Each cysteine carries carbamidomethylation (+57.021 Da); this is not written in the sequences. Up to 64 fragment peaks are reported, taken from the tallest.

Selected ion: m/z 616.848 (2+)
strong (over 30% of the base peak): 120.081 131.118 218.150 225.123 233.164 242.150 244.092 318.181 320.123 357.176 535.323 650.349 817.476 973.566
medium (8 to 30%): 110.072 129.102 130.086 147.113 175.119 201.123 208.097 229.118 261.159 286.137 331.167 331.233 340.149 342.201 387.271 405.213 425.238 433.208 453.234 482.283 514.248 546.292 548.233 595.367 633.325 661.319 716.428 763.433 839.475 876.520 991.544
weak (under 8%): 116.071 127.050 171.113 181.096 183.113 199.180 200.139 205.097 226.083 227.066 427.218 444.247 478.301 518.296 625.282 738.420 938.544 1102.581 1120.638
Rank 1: LQDLLDGFIAK
ID confidence: high
Modified residues: none | Molecular formula: C57H93N13O17 | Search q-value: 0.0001 | Protein: Eukaryotic translation initiation factor 5 (NCU00366, Q7RYU2) | Order not fixed by the main ion series: L1-Q2
Matched peaks: y(1) = 147.113, y(2) = 218.150, y(3) = 331.233, y(4) = 478.301, y(5) = 535.323, y(6) = 650.349, y(7) = 763.433, y(8) = 876.520, y(9) = 991.544, b(2) = 242.150, b(3) = 357.176, y(1)-H2O = 129.102, y(1)-NH3 = 130.086, y(2)-H2O = 200.139, y(2)-NH3 = 201.123, y(5)-NH3 = 518.296, y(6)-NH3 = 633.325, y(10)-NH3 = 1102.581, b(2)-NH3 = 225.123, b(3)-NH3 = 340.149, b(4)-NH3 = 453.234, LDG internal = 286.137, GFI internal = 318.181, DGF internal = 320.123, DLL internal = 342.201, LDGF internal = 433.208, imm(F) = 120.081

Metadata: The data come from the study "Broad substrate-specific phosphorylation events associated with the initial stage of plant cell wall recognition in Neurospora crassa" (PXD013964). Sample origin: Neurospora crassa. Recorded for this sample: strain: FGSC 2489; genotype: wild type; medium: Vogel's salts, pre-grown on 2% sucrose; treatment: glucomannodextrins; dose: 2 mM; time: 2 minute. The proteins were cleaved with trypsin. Data were collected on Q Exactive.